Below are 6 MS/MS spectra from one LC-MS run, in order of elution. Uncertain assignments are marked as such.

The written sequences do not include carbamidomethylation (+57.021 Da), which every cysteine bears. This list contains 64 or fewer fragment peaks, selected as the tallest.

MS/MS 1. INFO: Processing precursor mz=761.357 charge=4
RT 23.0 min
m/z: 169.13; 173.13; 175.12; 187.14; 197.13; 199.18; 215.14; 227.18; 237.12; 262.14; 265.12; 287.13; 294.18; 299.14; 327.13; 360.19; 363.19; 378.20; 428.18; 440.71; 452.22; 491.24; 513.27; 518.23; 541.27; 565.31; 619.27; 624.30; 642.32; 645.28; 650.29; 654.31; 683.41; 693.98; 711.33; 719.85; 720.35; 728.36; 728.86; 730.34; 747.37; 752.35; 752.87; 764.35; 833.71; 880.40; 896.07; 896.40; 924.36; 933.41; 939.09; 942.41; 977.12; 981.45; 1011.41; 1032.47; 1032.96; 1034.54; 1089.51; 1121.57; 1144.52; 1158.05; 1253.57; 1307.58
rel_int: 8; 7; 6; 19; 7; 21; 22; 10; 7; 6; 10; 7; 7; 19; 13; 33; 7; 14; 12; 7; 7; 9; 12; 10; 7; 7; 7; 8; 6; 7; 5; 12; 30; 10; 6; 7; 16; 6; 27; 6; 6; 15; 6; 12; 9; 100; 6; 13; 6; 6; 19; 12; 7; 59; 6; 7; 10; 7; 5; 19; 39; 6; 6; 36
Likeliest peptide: LLEGEDAHLSSSQFSSGSQSSRDVTSSSR as its M+1 isotope 75% or LLEGEDAHLSSSQ[Deamidated]FSSGSQSSRDVTSSSR 5% or anything else 20%
Deamidation and a 13C precursor both add about 1 Da.
Peak labels (best match): 175.12 = y1 | 199.18 = a2 | 227.18 = b2 | 541.27 = y10^2 | 728.36 = b7 | 764.35 = y15^2 | 896.07 = y26^3 | 896.40 = y26^3 13C | 939.09 = y27^3 | 1032.47 = y20^2

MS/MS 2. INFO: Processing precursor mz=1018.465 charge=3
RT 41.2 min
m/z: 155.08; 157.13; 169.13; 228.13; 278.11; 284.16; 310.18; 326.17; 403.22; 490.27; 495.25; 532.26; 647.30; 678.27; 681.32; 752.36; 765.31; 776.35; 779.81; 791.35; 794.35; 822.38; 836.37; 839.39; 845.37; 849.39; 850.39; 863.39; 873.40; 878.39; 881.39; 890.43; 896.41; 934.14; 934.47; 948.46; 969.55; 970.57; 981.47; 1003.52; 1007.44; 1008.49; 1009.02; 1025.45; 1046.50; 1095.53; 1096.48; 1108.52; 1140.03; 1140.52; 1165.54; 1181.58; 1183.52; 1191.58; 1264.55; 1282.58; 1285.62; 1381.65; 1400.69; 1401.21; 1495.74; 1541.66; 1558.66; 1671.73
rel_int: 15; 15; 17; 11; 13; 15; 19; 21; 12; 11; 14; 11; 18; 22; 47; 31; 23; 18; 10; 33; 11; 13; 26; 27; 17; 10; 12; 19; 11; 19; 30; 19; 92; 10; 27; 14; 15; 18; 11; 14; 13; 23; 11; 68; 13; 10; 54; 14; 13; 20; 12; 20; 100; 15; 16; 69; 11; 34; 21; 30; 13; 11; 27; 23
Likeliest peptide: TSLTEDFSPESSYNIVVSAEGSAGENAYK as its M+1 isotope 98%
Peak labels: 228.13 = internal-NI | 278.11 = internal-YN | 284.16 = b3-H2O | 310.18 = y2 | 403.22 = b4 | 495.25 = y4 | 532.26 = b5 | 647.30 = b6 | 678.27 = internal-PESSYN | 681.32 = y6 | 752.36 = y7 | 776.35 = b7-H2O | 794.35 = b7 | 822.38 = y8-NH3 | 839.39 = y8 | 863.39 = b8-H2O | 878.39 = y9-H2O | 881.39 = b8 | 896.41 = y9 | 1007.44 = y10-H2O | 1025.45 = y10 | 1096.48 = y11 | 1183.52 = y12 | 1282.58 = y13 | 1381.65 = y14 | 1558.66 = b14 | 1671.73 = b15

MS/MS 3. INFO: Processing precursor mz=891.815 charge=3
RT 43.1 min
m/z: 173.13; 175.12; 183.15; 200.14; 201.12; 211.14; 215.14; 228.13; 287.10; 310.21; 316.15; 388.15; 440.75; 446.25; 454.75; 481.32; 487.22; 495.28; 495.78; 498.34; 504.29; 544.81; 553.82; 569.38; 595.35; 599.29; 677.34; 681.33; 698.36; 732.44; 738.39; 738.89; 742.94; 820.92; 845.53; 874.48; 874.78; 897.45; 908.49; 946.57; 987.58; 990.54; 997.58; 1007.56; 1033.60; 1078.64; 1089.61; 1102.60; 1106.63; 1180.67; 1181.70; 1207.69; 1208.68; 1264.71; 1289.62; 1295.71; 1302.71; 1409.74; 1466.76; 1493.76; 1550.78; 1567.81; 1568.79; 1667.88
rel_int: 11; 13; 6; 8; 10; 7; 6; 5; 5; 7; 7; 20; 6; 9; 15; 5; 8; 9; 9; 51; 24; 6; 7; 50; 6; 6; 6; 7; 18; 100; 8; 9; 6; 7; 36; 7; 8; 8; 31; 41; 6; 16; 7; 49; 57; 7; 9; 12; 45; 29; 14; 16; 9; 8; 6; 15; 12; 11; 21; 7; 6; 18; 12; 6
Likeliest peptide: QENARVPIVVTGNDFSTLYAPLIR 75% or anything else 25%
Peak labels: 173.13 = internal-VT-CO | 175.12 = y1 | 183.15 = internal-PI-CO | 201.12 = internal-VT | 211.14 = internal-PI | 215.14 = internal-TL | 287.10 = internal-GND | 310.21 = internal-VPI | 388.15 = internal-TGND | 454.75 = b8^2 | 481.32 = y4-NH3 | 495.28 = b9-H2O^2 | 495.78 = b9-H2O^2 13C | 498.34 = y4 | 504.29 = b9^2 | 544.81 = b10-H2O^2 | 553.82 = b10^2 | 569.38 = y5 | 595.35 = b11-H2O^2 | 599.29 = b5 | 681.33 = b6-NH3 | 698.36 = b6 | 732.44 = y6 | 738.39 = b14-H2O^2 | 738.89 = b14-H2O^2 13C | 820.92 = b15^2 | 845.53 = y7 | 874.48 = y16-H2O^2 | 908.49 = b8 | 946.57 = y8 | 990.54 = b9-NH3 | 1007.56 = b9 | 1033.60 = y9 | 1078.64 = a10 | 1089.61 = b10-NH3 | 1106.63 = b10 | 1180.67 = y10 | 1207.69 = b11 | 1208.68 = y22^2 | 1264.71 = b12 | 1295.71 = y11 | 1409.74 = y12 | 1466.76 = y13 | 1493.76 = b14 | 1550.78 = y14-NH3 | 1567.81 = y14

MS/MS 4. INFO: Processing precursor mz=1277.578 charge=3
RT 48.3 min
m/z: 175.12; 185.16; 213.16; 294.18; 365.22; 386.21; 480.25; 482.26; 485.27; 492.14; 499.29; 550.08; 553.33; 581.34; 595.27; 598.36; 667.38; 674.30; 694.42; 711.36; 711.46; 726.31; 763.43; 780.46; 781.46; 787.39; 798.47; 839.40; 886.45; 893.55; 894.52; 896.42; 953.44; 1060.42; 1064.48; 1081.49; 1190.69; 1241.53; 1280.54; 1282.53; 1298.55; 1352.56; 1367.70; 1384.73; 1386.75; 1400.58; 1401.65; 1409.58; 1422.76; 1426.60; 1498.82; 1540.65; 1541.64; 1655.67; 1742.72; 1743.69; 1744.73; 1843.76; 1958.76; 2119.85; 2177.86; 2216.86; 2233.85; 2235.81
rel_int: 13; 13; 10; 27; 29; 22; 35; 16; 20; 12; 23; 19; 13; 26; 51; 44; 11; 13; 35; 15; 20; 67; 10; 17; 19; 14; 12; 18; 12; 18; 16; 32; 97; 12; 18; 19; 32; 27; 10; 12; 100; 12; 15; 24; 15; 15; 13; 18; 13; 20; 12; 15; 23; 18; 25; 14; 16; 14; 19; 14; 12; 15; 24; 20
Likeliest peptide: IVTGNLISLSEQELVDCDTSDNQGCQGGLMDDAFK as its M+1 isotope 95%
Peak labels: 185.16 = a2 | 213.16 = b2 | 294.18 = y2 | 365.22 = y3 | 386.21 = internal-TGNL | 480.25 = y4 | 485.27 = b5 | 492.14 = internal-DCDT | 581.34 = b6-NH3 | 595.27 = y5 | 598.36 = b6 | 694.42 = b7-NH3 | 726.31 = y6 | 780.46 = b8-H2O | 781.46 = b8-NH3 | 798.47 = b8 | 839.40 = y7 | 893.55 = b9-H2O | 894.52 = b9-NH3 | 896.42 = y8 | 953.44 = y9 | 1064.48 = y10-NH3 | 1081.49 = y10 | 1241.53 = y11 | 1280.54 = y12-H2O | 1298.55 = y12 | 1367.70 = b13-NH3 | 1384.73 = b13 | 1409.58 = y13-NH3 | 1426.60 = y13 | 1540.65 = y14 | 1655.67 = y15 | 1742.72 = y16 | 1843.76 = y17 | 1958.76 = y18 | 2233.85 = y20

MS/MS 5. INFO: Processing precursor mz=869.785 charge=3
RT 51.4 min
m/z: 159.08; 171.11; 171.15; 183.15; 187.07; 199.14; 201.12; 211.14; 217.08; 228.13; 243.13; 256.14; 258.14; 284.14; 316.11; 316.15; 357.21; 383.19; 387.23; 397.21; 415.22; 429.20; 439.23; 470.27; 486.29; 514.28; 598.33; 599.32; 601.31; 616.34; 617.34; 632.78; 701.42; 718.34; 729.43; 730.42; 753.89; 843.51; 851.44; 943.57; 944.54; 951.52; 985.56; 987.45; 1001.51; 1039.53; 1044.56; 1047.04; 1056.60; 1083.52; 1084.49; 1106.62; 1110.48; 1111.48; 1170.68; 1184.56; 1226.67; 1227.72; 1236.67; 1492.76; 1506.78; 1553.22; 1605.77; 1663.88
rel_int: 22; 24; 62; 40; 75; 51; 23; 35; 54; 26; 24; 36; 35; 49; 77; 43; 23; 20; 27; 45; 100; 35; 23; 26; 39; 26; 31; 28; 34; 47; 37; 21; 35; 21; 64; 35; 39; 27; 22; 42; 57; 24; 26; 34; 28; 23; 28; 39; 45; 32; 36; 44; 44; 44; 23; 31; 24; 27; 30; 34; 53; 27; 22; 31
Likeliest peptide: VVSEVPWFGIEQEYTLLQQNVK as its M+1 isotope 80% or VVSEVPWFGIEQ[Deamidated]EYTLLQQNVK 5% or anything else 15%
Peak labels (best match): 171.15 = a2 | 199.14 = b2 | 316.15 = internal-VSE | 397.21 = b4-H2O | 415.22 = b4 | 486.29 = a5 | 514.28 = b5 | 599.32 = y5-NH3 | 601.31 = internal-PWFGI | 616.34 = y5 | 729.43 = y6 | 943.57 = y8 | 1001.51 = b9 | 1047.04 = y17^2 | 1106.62 = y9 | 1492.76 = y12

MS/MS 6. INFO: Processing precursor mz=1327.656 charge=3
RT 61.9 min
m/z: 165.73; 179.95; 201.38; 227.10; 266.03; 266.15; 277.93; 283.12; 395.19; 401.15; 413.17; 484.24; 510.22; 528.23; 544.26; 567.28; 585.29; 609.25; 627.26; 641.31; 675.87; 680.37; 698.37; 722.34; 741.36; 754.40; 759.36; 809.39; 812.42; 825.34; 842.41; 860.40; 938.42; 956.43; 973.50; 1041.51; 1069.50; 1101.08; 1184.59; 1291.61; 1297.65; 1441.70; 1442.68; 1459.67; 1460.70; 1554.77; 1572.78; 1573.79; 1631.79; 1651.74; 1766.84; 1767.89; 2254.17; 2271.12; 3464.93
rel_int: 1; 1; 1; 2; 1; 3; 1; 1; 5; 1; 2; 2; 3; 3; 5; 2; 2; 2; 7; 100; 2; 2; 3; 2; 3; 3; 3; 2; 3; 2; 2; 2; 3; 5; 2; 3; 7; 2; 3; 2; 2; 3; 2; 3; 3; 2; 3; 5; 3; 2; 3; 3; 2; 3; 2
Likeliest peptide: FQPESGLTLN[Deamidated]SDGILGPLTSELPEDGLDLSEIPPAEDL as its M+1 isotope 55% or FQPESGLTLNSDGILGPLTSELPEDGLDLSEIPPAEDL as its M+2 isotope 5% or anything else 40%
Deamidation and a 13C precursor both add about 1 Da.
Peak labels (best match): 227.10 = internal-PE | 266.15 = internal-PPA | 395.19 = internal-PPAE | 413.17 = internal-PAED | 484.24 = internal-PESGL | 510.22 = internal-PPAED | 544.26 = y5 | 585.29 = internal-PESGLT | 627.26 = internal-PEDGLD | 641.31 = y6 | 741.36 = b7-H2O | 754.40 = y7 | 759.36 = b7 | 842.41 = b8-H2O | 860.40 = b8 | 973.50 = b9 | 1442.68 = b14-H2O | 1460.70 = b14 | 1573.79 = b15 | 2271.12 = b22

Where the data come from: The sample was prepared from Nicotiana benthamiana. Experimental condition: material: leaf. Digestion: trypsin. The mass spectrometer used was Q Exactive, with HCD as the fragmentation method.